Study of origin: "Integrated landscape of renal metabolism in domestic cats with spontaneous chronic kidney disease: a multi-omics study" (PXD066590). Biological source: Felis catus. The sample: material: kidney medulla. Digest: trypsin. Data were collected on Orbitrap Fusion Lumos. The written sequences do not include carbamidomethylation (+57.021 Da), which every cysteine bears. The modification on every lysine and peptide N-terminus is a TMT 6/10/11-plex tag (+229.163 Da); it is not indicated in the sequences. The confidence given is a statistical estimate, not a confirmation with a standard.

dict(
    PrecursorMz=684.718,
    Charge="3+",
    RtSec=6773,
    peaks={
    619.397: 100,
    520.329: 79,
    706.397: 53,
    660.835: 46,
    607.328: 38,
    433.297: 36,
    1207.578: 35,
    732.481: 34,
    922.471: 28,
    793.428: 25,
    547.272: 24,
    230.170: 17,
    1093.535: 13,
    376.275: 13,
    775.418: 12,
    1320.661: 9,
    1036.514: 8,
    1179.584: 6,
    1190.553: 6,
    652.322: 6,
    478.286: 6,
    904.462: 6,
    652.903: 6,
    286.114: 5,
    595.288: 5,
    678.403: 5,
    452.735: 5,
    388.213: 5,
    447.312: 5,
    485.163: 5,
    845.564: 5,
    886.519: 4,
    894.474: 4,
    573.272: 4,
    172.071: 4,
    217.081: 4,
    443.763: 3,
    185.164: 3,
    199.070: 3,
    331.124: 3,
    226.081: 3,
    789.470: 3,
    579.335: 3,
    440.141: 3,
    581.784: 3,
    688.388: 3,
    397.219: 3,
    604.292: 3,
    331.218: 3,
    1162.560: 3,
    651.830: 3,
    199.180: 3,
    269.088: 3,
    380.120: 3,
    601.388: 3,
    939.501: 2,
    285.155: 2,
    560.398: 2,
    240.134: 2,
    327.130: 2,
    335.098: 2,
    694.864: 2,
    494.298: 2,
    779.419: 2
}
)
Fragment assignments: 619.397 (y4); 520.329 (y3); 706.397 (b4); 607.328 (b3); 433.297 (y2); 1207.578 (b9); 732.481 (y5); 922.471 (b6); 793.428 (b5); 230.170 (cleaved tag); 1093.535 (b8); 376.275 (y1); 775.418 (b5-H2O); 1320.661 (b10); 1036.514 (b7); 1179.584 (a9); 1190.553 (b9-NH3); 478.286 (b2); 904.462 (b6-H2O); 286.114 (internal-NGN); 678.403 (a4); 845.564 (y6); 894.474 (a6); 172.071 (internal-NG); 217.081 (internal-SE); 199.070 (internal-SE-H2O); 331.124 (internal-SEN); 579.335 (a3); 688.388 (b4-H2O); 331.218 (b1); 601.388 (y4-H2O); 285.155 (internal-GNL); 779.419 (y13-NH3++)
Call: TFEVSENGNLIVSGK (0.99)
Molecular formula: C85[13C]8H152N20[15N]2O29; Backbone bonds with an ion: 14 of 14; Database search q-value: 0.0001; From protein: Fatty acid synthase (FASN, A0ABI7YDG3); Taxon: Felis catus; Measured neutral mass: 2051.132 Da; Stretches of unproven order: none